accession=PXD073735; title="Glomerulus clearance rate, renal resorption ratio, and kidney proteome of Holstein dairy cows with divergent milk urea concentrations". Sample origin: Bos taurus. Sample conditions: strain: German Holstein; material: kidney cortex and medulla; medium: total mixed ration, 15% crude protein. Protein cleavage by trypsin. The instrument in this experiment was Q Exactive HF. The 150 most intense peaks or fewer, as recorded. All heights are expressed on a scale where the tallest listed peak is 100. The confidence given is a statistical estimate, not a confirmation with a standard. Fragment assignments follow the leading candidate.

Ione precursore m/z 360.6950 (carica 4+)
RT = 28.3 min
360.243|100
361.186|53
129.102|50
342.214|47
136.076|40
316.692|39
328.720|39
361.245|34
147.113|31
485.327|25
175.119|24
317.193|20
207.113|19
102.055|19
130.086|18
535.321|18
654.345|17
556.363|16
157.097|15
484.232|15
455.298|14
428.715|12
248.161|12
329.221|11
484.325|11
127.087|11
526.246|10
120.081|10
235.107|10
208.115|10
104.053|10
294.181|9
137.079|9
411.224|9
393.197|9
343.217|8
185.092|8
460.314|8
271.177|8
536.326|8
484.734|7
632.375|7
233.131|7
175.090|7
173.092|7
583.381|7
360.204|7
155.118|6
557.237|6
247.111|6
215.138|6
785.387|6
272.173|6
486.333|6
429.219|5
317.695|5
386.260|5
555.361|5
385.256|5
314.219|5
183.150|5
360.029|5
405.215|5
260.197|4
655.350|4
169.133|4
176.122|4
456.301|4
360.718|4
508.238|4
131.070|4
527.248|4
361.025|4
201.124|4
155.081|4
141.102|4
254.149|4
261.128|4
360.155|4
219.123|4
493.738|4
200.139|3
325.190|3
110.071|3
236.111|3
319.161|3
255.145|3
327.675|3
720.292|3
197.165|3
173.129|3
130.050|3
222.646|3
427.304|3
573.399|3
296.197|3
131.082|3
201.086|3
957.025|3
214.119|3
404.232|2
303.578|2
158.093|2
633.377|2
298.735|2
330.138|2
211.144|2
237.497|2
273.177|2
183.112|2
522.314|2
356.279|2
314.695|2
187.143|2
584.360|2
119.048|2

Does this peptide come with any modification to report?
Nope.

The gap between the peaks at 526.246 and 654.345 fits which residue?
Between the peaks lies a gap of 128.099, matching lysine (K), for which the residue mass is 128.095.

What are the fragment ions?
Imm-E (102.055), Imm-M (104.053), b3-H2O++ (127.087), y1-H2O (129.102), y1-NH3 (130.086), Imm-Y (136.076), Imm-Y isotope (137.079), y1 (147.113), b2-NH3 (183.112), b2 (200.139), internal AAA (214.119), y2 (248.161), b3-NH3 (254.149), b3 (271.177), a4 (314.219), y5-NH3++ (319.161), b4-NH3 (325.190), y5++ (327.675), b4 (342.214), b4 isotope (343.217), y6++ (393.197), y3 (411.224), a5 (427.304), y7++ (428.715), y7++ isotope (429.219), b5 (455.298), b5 isotope (456.301), y8-H2O++ (484.232), y8-H2O++ isotope (484.734), y4-H2O (508.238), y4 (526.246), y4 isotope (527.248), y5 (654.345), y5 isotope (655.350), y6 (785.387)

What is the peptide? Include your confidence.
KAAALEAMKDYTK [secure]

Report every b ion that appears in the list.
b2, b3, b4 and b5.

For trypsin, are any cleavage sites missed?
No cut occurred after K1 and K9, so the count is 2.

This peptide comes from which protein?
Stress-induced-phosphoprotein 1 (STIP1, Q3ZBZ8), residues 434 to 446 (shared; other genes: 1).

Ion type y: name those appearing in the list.
y1, y2, y3, y4, y5, y6 and y7.